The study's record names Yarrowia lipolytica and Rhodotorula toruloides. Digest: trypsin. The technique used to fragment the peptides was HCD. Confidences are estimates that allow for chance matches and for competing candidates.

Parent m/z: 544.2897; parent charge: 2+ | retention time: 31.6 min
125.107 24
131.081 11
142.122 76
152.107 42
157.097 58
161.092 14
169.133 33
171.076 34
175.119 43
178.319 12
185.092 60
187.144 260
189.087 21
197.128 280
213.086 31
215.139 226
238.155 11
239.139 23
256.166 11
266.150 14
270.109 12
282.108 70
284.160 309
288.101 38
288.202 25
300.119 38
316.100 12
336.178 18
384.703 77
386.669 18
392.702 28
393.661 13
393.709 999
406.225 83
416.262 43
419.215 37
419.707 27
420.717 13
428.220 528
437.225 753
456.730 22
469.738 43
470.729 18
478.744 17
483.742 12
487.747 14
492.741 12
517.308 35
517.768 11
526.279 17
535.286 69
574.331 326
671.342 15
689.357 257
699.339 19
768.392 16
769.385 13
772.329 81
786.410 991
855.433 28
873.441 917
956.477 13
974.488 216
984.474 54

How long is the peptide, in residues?
A total of 10 residues.

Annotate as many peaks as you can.
157.10 = internal-SP-CO | 161.09 = internal-TS-CO | 171.08 = internal-TS-H2O | 175.12 = y1 | 185.09 = internal-SP | 187.14 = a2 | 189.09 = internal-TS | 197.13 = b2-H2O | 213.09 = internal-PD | 215.14 = b2 | 270.11 = internal-PDG | 282.11 = internal-SPD-H2O | 284.16 = b3-H2O | 288.20 = y2 | 300.12 = internal-SPD | 336.18 = y6-H2O++ | 384.70 = y7-H2O++ | 393.71 = y7++ | 416.26 = y3 | 428.22 = y8-H2O++ | 437.23 = y8++ | 478.74 = y9-H2O++ | 487.75 = y9++ | 517.31 = y4 | 535.29 = precursor-H2O++ | 574.33 = y5 | 671.34 = y6-H2O | 689.36 = y6 | 768.39 = y7-H2O | 769.39 = y7-NH3 | 786.41 = y7 | 855.43 = y8-H2O | 873.44 = y8 | 956.48 = y9-H2O | 974.49 = y9

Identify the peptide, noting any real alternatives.
LTSPDGTQLR (99%)

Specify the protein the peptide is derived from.
Chalcone-flavanone isomerase (Rt10032_c01g0331, A0A511KA37, Rhodotorula toruloides), residues 96 to 105 (shared; other genes: 2).

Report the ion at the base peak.
The peak at m/z 393.709 is the ion y7++, which here means the last 7 residues (PDGTQLR), charge 2+.